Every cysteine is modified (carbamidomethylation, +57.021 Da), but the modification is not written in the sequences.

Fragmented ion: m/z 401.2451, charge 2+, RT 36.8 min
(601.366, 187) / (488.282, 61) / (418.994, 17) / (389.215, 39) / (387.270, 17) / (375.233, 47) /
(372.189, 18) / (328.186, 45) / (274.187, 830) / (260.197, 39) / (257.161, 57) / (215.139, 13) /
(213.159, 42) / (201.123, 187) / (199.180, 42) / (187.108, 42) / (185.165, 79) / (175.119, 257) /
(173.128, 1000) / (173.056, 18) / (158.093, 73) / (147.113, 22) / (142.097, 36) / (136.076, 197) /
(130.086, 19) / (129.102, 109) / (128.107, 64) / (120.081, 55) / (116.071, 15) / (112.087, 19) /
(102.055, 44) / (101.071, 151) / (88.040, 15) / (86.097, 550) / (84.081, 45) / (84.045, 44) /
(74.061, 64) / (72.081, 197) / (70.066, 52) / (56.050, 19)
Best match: SIVDLVR
Confidence in the match: 80%
Neutral mass: 800.476 Da
Marked peaks: 72.081 [imm(V)], 86.097 [imm(L/I)], 88.040 [imm(D)], 112.087 [imm(R-NH3)], 158.093 [y1-NH3], 173.128 [a2], 175.119 [y1], 185.165 [int IV-CO], 201.123 [b2], 213.159 [int IV], 257.161 [y2-NH3], 274.187 [y2], 328.186 [int IVD], 387.270 [y3], 601.366 [y5]

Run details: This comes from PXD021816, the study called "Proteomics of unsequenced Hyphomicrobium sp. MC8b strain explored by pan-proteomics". The specimen is from Hyphomicrobium sp. MC8b. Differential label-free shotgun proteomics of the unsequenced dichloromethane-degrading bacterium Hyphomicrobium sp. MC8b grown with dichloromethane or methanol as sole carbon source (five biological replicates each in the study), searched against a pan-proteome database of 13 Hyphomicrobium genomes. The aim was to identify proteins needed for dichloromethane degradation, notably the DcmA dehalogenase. Conditions of this sample: strain: MC8b; material: cells; medium: mineral minimal medium; time: exponential phase; genome: PRJEB40967. Peptides were generated by digestion with trypsin. Acquired on Q Exactive HF.